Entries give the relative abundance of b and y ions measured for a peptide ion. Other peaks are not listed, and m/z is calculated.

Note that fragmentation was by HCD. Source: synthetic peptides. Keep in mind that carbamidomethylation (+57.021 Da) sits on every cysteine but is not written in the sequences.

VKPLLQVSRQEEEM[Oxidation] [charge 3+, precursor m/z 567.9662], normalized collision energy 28
[
peak_mz = 166.053 relInt = 100 assignment = y1
peak_mz = 228.171 relInt = 44 assignment = b2
peak_mz = 276.199 relInt = 1 assignment = b5^2
peak_mz = 295.096 relInt = 16 assignment = y2
peak_mz = 340.229 relInt = 8 assignment = b6^2
peak_mz = 389.763 relInt = 3 assignment = b7^2
peak_mz = 424.138 relInt = 3 assignment = y3
peak_mz = 438.307 relInt = 2 assignment = b4
peak_mz = 511.329 relInt = 3 assignment = b9^2
peak_mz = 512.224 relInt = 1 assignment = y8^2
peak_mz = 575.359 relInt = 4 assignment = b10^2
peak_mz = 632.796 relInt = 1 assignment = y10^2
peak_mz = 639.880 relInt = 15 assignment = b11^2
peak_mz = 679.450 relInt = 9 assignment = b6
peak_mz = 681.240 relInt = 1 assignment = y5
peak_mz = 704.401 relInt = 34 assignment = b12^2
peak_mz = 737.864 relInt = 37 assignment = y12^2
peak_mz = 768.923 relInt = 45 assignment = b13^2
peak_mz = 778.519 relInt = 2 assignment = b7
peak_mz = 801.911 relInt = 2 assignment = y13^2
peak_mz = 837.341 relInt = 3 assignment = y6
peak_mz = 924.373 relInt = 13 assignment = y7
peak_mz = 1023.441 relInt = 8 assignment = y8
peak_mz = 1151.500 relInt = 3 assignment = y9
peak_mz = 1264.584 relInt = 3 assignment = y10
]

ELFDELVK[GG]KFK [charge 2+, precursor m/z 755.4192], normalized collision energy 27
[
peak_mz = 147.113 relInt = 15 assignment = y1
peak_mz = 243.134 relInt = 34 assignment = b2
peak_mz = 294.181 relInt = 28 assignment = y2
peak_mz = 390.202 relInt = 6 assignment = b3
peak_mz = 422.276 relInt = 22 assignment = y3
peak_mz = 503.308 relInt = 12 assignment = y7^2
peak_mz = 505.229 relInt = 15 assignment = b4
peak_mz = 560.822 relInt = 17 assignment = y8^2
peak_mz = 608.832 relInt = 2 assignment = b9^2
peak_mz = 634.356 relInt = 100 assignment = y9^2
peak_mz = 664.414 relInt = 46 assignment = y4
peak_mz = 682.366 relInt = 8 assignment = b10^2
peak_mz = 690.898 relInt = 25 assignment = y10^2
peak_mz = 747.356 relInt = 14 assignment = b6
peak_mz = 763.482 relInt = 43 assignment = y5
peak_mz = 846.424 relInt = 11 assignment = b7
peak_mz = 876.567 relInt = 32 assignment = y6
peak_mz = 1005.609 relInt = 49 assignment = y7
peak_mz = 1088.562 relInt = 8 assignment = b8
peak_mz = 1120.636 relInt = 41 assignment = y8
peak_mz = 1216.657 relInt = 7 assignment = b9
peak_mz = 1267.704 relInt = 38 assignment = y9
peak_mz = 1363.726 relInt = 14 assignment = b10
]

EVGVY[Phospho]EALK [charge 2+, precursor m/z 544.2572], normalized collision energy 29
[
peak_mz = 147.113 relInt = 11 assignment = y1
peak_mz = 229.118 relInt = 10 assignment = b2
peak_mz = 260.197 relInt = 5 assignment = y2
peak_mz = 286.140 relInt = 3 assignment = b3
peak_mz = 331.234 relInt = 7 assignment = y3
peak_mz = 401.691 relInt = 14 assignment = y6^2
peak_mz = 430.202 relInt = 53 assignment = y7^2
peak_mz = 460.277 relInt = 8 assignment = y4
peak_mz = 479.736 relInt = 6 assignment = y8^2
peak_mz = 703.306 relInt = 95 assignment = y5
peak_mz = 802.375 relInt = 10 assignment = y6
peak_mz = 859.396 relInt = 100 assignment = y7
]

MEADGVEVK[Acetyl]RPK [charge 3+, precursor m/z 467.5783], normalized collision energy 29
[
peak_mz = 147.113 relInt = 2 assignment = y1
peak_mz = 244.166 relInt = 12 assignment = y2
peak_mz = 261.090 relInt = 31 assignment = b2
peak_mz = 332.127 relInt = 3 assignment = b3
peak_mz = 335.224 relInt = 7 assignment = y5^2
peak_mz = 399.745 relInt = 13 assignment = y6^2
peak_mz = 400.267 relInt = 25 assignment = y3
peak_mz = 449.279 relInt = 6 assignment = y7^2
peak_mz = 477.790 relInt = 48 assignment = y8^2
peak_mz = 504.176 relInt = 3 assignment = b5
peak_mz = 535.304 relInt = 32 assignment = y9^2
peak_mz = 570.372 relInt = 35 assignment = y4
peak_mz = 570.822 relInt = 100 assignment = y10^2
peak_mz = 603.244 relInt = 1 assignment = b6
peak_mz = 635.344 relInt = 71 assignment = y11^2
peak_mz = 669.441 relInt = 34 assignment = y5
peak_mz = 798.483 relInt = 62 assignment = y6
peak_mz = 954.573 relInt = 9 assignment = y8
peak_mz = 1069.600 relInt = 6 assignment = y9
]

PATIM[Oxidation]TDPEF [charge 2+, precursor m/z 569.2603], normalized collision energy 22
[
peak_mz = 166.086 relInt = 100 assignment = y1
peak_mz = 270.145 relInt = 3 assignment = b3
peak_mz = 295.129 relInt = 4 assignment = y2
peak_mz = 383.229 relInt = 3 assignment = b4
peak_mz = 392.182 relInt = 43 assignment = y3
peak_mz = 507.209 relInt = 6 assignment = y4
peak_mz = 530.264 relInt = 11 assignment = b5
peak_mz = 608.256 relInt = 3 assignment = y5
peak_mz = 631.312 relInt = 6 assignment = b6
peak_mz = 746.339 relInt = 74 assignment = b7
peak_mz = 755.292 relInt = 1 assignment = y6
peak_mz = 843.392 relInt = 4 assignment = b8
peak_mz = 972.434 relInt = 75 assignment = b9
]

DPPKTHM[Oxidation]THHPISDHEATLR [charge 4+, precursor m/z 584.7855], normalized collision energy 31
[
peak_mz = 175.119 relInt = 13 assignment = y1
peak_mz = 213.087 relInt = 17 assignment = b2
peak_mz = 288.203 relInt = 6 assignment = y2
peak_mz = 310.140 relInt = 4 assignment = b3
peak_mz = 363.698 relInt = 30 assignment = y6^2
peak_mz = 380.200 relInt = 2 assignment = y10^3
peak_mz = 389.251 relInt = 11 assignment = y3
peak_mz = 421.212 relInt = 4 assignment = y7^2
peak_mz = 425.886 relInt = 11 assignment = y11^3
peak_mz = 460.288 relInt = 53 assignment = y4
peak_mz = 464.728 relInt = 13 assignment = y8^2
peak_mz = 471.573 relInt = 6 assignment = y12^3
peak_mz = 499.242 relInt = 4 assignment = b13^3
peak_mz = 505.255 relInt = 2 assignment = y13^3
peak_mz = 521.270 relInt = 4 assignment = y9^2
peak_mz = 554.267 relInt = 8 assignment = y14^3
peak_mz = 569.796 relInt = 100 assignment = y10^2
peak_mz = 589.330 relInt = 49 assignment = y5
peak_mz = 599.775 relInt = 4 assignment = b10^2
peak_mz = 599.953 relInt = 8 assignment = y15^3
peak_mz = 626.285 relInt = 4 assignment = b16^3
peak_mz = 633.636 relInt = 21 assignment = y16^3
peak_mz = 638.326 relInt = 17 assignment = y11^2
peak_mz = 676.341 relInt = 19 assignment = b6
peak_mz = 706.855 relInt = 4 assignment = y12^2
peak_mz = 708.685 relInt = 94 assignment = y18^3
peak_mz = 726.389 relInt = 17 assignment = y6
peak_mz = 748.359 relInt = 30 assignment = b13^2
peak_mz = 757.379 relInt = 4 assignment = y13^2
peak_mz = 805.873 relInt = 6 assignment = b14^2
peak_mz = 830.897 relInt = 6 assignment = y14^2
peak_mz = 841.416 relInt = 4 assignment = y7
peak_mz = 899.426 relInt = 4 assignment = y15^2
peak_mz = 928.448 relInt = 15 assignment = y8
peak_mz = 949.950 relInt = 8 assignment = y16^2
peak_mz = 1138.585 relInt = 15 assignment = y10
]

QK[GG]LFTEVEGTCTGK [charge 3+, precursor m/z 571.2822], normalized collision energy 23
[
peak_mz = 147.113 relInt = 6 assignment = y1
peak_mz = 204.134 relInt = 6 assignment = y2
peak_mz = 283.634 relInt = 3 assignment = y5^2
peak_mz = 305.182 relInt = 7 assignment = y3
peak_mz = 376.666 relInt = 6 assignment = y7^2
peak_mz = 426.200 relInt = 19 assignment = y8^2
peak_mz = 431.227 relInt = 17 assignment = b6^2
peak_mz = 465.213 relInt = 7 assignment = y4
peak_mz = 480.761 relInt = 12 assignment = b7^2
peak_mz = 545.282 relInt = 12 assignment = b8^2
peak_mz = 566.260 relInt = 12 assignment = y5
peak_mz = 573.793 relInt = 3 assignment = b9^2
peak_mz = 623.282 relInt = 100 assignment = y6
peak_mz = 732.404 relInt = 8 assignment = b5
peak_mz = 752.324 relInt = 99 assignment = y7
peak_mz = 792.390 relInt = 3 assignment = y13^2
peak_mz = 851.393 relInt = 22 assignment = y8
peak_mz = 861.446 relInt = 57 assignment = b6
peak_mz = 960.515 relInt = 16 assignment = b7
peak_mz = 980.435 relInt = 3 assignment = y9
]

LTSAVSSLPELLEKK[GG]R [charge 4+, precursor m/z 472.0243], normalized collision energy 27
[
peak_mz = 175.119 relInt = 1 assignment = y1
peak_mz = 215.139 relInt = 3 assignment = b2
peak_mz = 273.180 relInt = 1 assignment = y3^2
peak_mz = 373.208 relInt = 4 assignment = b4
peak_mz = 376.224 relInt = 21 assignment = y8^3
peak_mz = 450.785 relInt = 4 assignment = y6^2
peak_mz = 472.277 relInt = 8 assignment = b5
peak_mz = 515.306 relInt = 4 assignment = y7^2
peak_mz = 545.352 relInt = 2 assignment = y3
peak_mz = 563.833 relInt = 100 assignment = y8^2
peak_mz = 620.375 relInt = 5 assignment = y9^2
peak_mz = 646.341 relInt = 3 assignment = b7
peak_mz = 663.891 relInt = 5 assignment = y10^2
peak_mz = 674.394 relInt = 4 assignment = y4
peak_mz = 707.407 relInt = 7 assignment = y11^2
peak_mz = 756.941 relInt = 1 assignment = y12^2
peak_mz = 787.478 relInt = 4 assignment = y5
peak_mz = 900.562 relInt = 4 assignment = y6
peak_mz = 1029.605 relInt = 1 assignment = y7
]